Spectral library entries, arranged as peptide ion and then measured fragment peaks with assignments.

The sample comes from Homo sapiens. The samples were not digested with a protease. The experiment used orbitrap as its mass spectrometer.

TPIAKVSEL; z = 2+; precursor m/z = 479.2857
- 70.066, 76 (imm(P))
- 72.081, 22 (imm(V))
- 74.061, 17 (a1)
- 84.045, 12 (imm(E-H2O))
- 84.081, 30 (imm(K-NH3))
- 86.097, 100 (imm(L/I))
- 110.071, 12
- 120.081, 48
- 129.102, 46
- 132.102, 19 (y1)
- 136.076, 51
- 147.044, 6
- 165.055, 10
- 171.113, 32 (a2)
- 182.081, 19
- 183.149, 45 (internal-PI-CO)
- 187.107, 9 (internal-VS)
- 199.108, 20 (b2)
- 200.139, 9 (internal-AK)
- 211.144, 22 (internal-PI)
- 217.081, 8 (internal-SE)
- 239.109, 6
- 243.134, 8 (y2-H2O)
- 362.135, 8
- 380.143, 6
- 412.291, 13 (internal-IAKV)
- 464.776, 6
- 517.235, 8
- 575.343, 10 (y5)
- 602.325, 15
- 628.366, 10 (y6-H2O)
- 630.319, 16
- 637.387, 9
- 646.376, 51 (y6)
- 665.380, 10
- 725.418, 10
- 749.393, 7
- 759.461, 30 (y7)
- 777.389, 7
- 856.506, 74 (y8)
Estimated confidence: 98%

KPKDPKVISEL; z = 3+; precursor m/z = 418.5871
- 101.107, 4 (a1)
- 102.055, 17 (imm(E))
- 120.081, 4
- 129.102, 37
- 132.102, 100 (y1)
- 136.062, 4
- 136.076, 15
- 185.165, 10
- 189.087, 9 (internal-SE-CO)
- 197.128, 14
- 199.072, 9 (internal-SE-H2O)
- 201.123, 4 (internal-IS)
- 217.082, 14 (internal-SE)
- 219.116, 6
- 223.108, 9
- 226.155, 29 (b2)
- 235.143, 4 (b4++)
- 243.133, 18 (y2-H2O)
- 312.156, 8
- 341.182, 13 (internal-PKD)
- 375.229, 4
- 438.308, 4 (internal-PKVI)
- 451.265, 11 (b4-H2O)
- 452.254, 14 (b4-NH3)
- 452.765, 4
- 453.789, 8 (b8++)
- 469.276, 32 (b4)
- 497.304, 5 (b9++)
- 503.314, 7
- 654.382, 12 (internal-PKVISE)
- 665.396, 5 (internal-PKDPKV)
- 694.429, 7 (b6)
- 778.480, 8
- 793.495, 9 (b7)
- 865.513, 10
- 906.574, 5 (b8)
- 994.558, 12
- 1009.559, 5
- 1122.649, 18 (b10)
- 1253.743, 49 (p)
Estimated confidence: 99%

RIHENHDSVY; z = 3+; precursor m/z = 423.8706
- 110.072, 31 (imm(H))
- 120.081, 9
- 123.044, 5
- 129.102, 30
- 132.102, 5
- 136.076, 58 (imm(Y))
- 147.044, 4
- 157.096, 6
- 165.055, 44
- 171.993, 10
- 173.991, 6
- 182.081, 45 (y1)
- 239.106, 8
- 277.485, 3
- 324.487, 6
- 348.178, 4
- 371.690, 7
- 380.204, 18
- 380.702, 26
- 386.215, 3
- 394.200, 10 (b6++)
- 407.250, 6 (b3)
- 442.706, 3 (b7-H2O++)
- 443.201, 11 (b7-NH3++)
- 471.704, 10
- 477.712, 8
- 495.278, 3
- 523.272, 4
- 536.294, 4 (b4)
- 648.346, 9
- 650.337, 16 (b5)
- 663.340, 18
- 745.392, 4
- 787.396, 3 (b6)
- 902.424, 100 (b7)
- 943.437, 3
- 961.450, 13
- 971.442, 63 (b8-H2O)
- 989.449, 85 (b8)
- 1269.593, 35 (p)
Estimated confidence: 99%

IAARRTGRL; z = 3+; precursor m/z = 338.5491
- 86.097, 36 (imm(L/I))
- 115.087, 1
- 157.133, 2 (a2)
- 185.129, 1 (b2)
- 284.687, 1 (b5++)
- 286.179, 1
- 318.866, 3
- 385.232, 2
- 428.766, 1
- 446.271, 1 (y4)
- 699.397, 4
- 727.431, 4
- 744.439, 3
- 770.438, 23
- 787.469, 5
- 812.484, 12 (y7-NH3)
- 840.501, 4
- 858.526, 8
- 866.495, 2
- 882.536, 5 (b8)
- 883.521, 55 (y8-NH3)
- 900.547, 98 (y8)
- 969.598, 4
- 996.605, 7
- 1013.631, 100 (p)
Estimated confidence: 98%